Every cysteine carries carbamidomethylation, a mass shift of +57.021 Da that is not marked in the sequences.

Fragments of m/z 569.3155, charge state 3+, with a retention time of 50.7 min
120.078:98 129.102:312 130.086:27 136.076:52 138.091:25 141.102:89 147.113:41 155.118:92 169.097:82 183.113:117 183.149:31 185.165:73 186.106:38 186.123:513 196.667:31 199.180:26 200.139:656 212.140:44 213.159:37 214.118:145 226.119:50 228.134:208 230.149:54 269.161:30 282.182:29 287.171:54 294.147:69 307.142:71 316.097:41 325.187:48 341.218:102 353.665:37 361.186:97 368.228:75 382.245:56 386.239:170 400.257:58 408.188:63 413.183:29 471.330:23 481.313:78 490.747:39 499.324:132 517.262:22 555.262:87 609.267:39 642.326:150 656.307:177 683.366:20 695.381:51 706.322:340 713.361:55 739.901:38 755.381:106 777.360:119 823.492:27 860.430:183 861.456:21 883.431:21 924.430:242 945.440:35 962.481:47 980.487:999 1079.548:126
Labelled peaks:
147.113 y1+
307.142 y2+
408.188 y3+
555.262 y4+
656.307 y5+
755.381 y6+
883.431 y7+
980.487 y8+
490.747 y8++
1079.548 y9+
683.366 y12++
739.901 y13++
228.134 b2+
341.218 b3+
823.492 b8+
129.102 y1-H2O+
130.086 y1-NH3+
962.481 y8-H2O+
200.139 a2+
212.140 internal-TK-H2O
226.119 internal-PQ
230.149 internal-TK
269.161 internal-GTK-H2O
287.171 internal-GTK
325.187 internal-VPQ
386.239 internal-GTKV
400.257 internal-LGTK
120.078 imm. F
Proposed sequence: NLLGTKVPQVTFTCK
Probability correct: 0.99
Chemical formula: C76H128N20O22S; Calculated mass: 1704.9233 Da; Precursor error: +0.8 ppm; Cleavages seen: 11 of 14; Protein's organism: Sordaria macrospora; Precursor neutral mass: 1704.925 Da; Stretches of unproven order: N1-L2, G4-K6

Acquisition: Sample species: Sordaria macrospora. Recorded for this sample: strain: R19027 (wild type); genotype: wild type; genome: PRJNA391581; material: mycelium; time: 7 days; medium: BMM liquid medium; method: trypsin digestion, pH 8. The digesting enzyme was trypsin.